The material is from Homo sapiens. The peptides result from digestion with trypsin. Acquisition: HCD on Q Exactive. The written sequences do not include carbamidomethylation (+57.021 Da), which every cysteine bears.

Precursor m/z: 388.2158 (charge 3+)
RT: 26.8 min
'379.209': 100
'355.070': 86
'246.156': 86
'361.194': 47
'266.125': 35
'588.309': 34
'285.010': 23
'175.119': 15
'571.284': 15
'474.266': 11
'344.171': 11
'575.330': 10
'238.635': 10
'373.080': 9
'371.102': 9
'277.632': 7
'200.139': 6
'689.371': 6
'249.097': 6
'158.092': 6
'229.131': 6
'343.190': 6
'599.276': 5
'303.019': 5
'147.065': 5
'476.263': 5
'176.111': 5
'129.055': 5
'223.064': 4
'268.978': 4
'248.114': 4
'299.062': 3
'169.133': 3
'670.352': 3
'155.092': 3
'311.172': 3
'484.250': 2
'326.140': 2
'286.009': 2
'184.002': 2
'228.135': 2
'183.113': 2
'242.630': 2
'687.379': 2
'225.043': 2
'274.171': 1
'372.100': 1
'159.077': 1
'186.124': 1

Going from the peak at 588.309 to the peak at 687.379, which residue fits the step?
Between the peaks lies a gap of 99.070, matching valine (V), for which the residue mass is 99.068.

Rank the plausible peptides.
HQLPVNIDAR
ID confidence: 99%

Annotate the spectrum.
[(158.092, "y1-NH3"), (175.119, "y1"), (200.139, "int. NI-CO"), (228.135, "int. NI"), (229.131, "y2-NH3"), (238.635, "b4(2+)"), (246.156, "y2"), (248.114, "b2-H2O"), (249.097, "b2-NH3"), (266.125, "b2"), (311.172, "int. PVN"), (361.194, "b3-H2O"), (379.209, "b3"), (474.266, "y4"), (476.263, "b4"), (571.284, "y5-NH3"), (575.330, "b5"), (588.309, "y5"), (670.352, "y6-NH3"), (687.379, "y6"), (689.371, "b6")]

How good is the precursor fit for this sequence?
Theoretical m/z 388.2158; mass error +0.1 ppm.

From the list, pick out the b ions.
b2, b3, b4, b5 and b6.

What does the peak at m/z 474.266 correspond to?
For m/z 474.266, the assignment is y4: the last 4 residues (IDAR), charge 1+.

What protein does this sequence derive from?
Ankyrin repeat domain-containing protein SOWAHC (SOWAHC, Q53LP3), residues 328 to 337.